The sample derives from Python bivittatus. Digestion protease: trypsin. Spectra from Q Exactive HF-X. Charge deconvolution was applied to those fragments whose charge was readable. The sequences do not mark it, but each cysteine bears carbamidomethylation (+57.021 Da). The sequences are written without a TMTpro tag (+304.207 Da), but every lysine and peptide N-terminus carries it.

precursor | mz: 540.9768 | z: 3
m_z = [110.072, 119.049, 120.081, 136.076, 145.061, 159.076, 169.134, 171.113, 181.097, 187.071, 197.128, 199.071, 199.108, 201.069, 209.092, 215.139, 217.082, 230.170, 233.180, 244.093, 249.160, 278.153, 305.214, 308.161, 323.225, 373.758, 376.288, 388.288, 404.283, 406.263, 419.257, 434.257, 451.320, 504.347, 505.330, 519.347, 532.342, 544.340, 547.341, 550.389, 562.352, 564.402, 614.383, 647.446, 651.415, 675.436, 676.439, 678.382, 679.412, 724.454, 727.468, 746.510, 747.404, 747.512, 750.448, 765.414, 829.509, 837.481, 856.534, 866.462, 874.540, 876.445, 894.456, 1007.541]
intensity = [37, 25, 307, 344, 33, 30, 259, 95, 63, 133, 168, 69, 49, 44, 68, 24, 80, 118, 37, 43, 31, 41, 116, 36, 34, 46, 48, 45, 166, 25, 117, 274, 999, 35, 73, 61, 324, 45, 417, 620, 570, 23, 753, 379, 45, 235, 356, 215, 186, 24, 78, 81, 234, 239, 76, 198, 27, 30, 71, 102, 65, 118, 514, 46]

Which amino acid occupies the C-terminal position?
Residue: lysine (K).

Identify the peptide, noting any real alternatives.
EIMSEIYK
Confidence: confident

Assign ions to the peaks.
136.08 [imm(Y)]; 199.07 [int SE-H2O]; 217.08 [int SE]; 305.21 [whole tag]; 406.26 [a1]; 434.26 [b1]; 451.32 [y1]; 519.35 [a2]; 547.34 [b2]; 614.38 [y2]; 678.38 [b3]; 727.47 [y3]; 747.40 [b4-H2O]; 765.41 [b4]; 866.46 [a5]; 876.45 [b5-H2O]; 894.46 [b5]; 1007.54 [b6]